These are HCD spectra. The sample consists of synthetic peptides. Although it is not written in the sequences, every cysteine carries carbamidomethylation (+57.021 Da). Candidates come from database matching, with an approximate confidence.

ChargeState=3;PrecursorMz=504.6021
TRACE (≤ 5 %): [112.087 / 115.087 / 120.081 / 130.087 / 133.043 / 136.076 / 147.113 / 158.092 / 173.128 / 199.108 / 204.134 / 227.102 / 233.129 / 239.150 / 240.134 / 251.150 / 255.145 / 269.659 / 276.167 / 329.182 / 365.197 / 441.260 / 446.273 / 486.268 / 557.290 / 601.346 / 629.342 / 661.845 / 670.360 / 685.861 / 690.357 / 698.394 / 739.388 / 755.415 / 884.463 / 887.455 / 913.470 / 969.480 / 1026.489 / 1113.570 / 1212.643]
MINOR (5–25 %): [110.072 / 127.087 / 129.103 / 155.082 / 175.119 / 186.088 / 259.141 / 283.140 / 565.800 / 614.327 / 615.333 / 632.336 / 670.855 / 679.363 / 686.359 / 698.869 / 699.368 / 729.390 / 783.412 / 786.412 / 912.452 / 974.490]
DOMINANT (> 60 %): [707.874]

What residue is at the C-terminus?
Arginine (R).

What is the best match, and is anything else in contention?
PGQVRSTGPEGGLTR [99%]

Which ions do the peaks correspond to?
imm R-17 (112.087) | a2 (127.087) | b2 (155.082) | y1-17 (158.092) | y1 (175.119) | int(GQ) (186.088) | int(PE-28) (199.108) | int(PE) (227.102) | a3 (255.145) | y2-17 (259.141) | b5^2+ (269.659) | y2 (276.167) | b3 (283.140) | int(GGLT) (329.182) | y7^2+ (365.197) | int(GQVR) (441.260) | y4 (446.273) | y5-17 (486.268) | y11-17^2+ (557.290) | y11^2+ (565.800) | y6-18 (614.327) | y12^2+ (615.333) | y6 (632.336) | y13-18^2+ (670.360) | y13-17^2+ (670.855) | y13^2+ (679.363) | y14-18^2+ (698.869) | y14-17^2+ (699.368) | y14^2+ (707.874) | y7 (729.390) | a8 (755.415) | b8 (783.412) | y8 (786.412) | y9 (887.455) | y10 (974.490) | y11-17 (1113.570) | y12-17 (1212.643)

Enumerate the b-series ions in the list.
b2, b3, b5 and b8.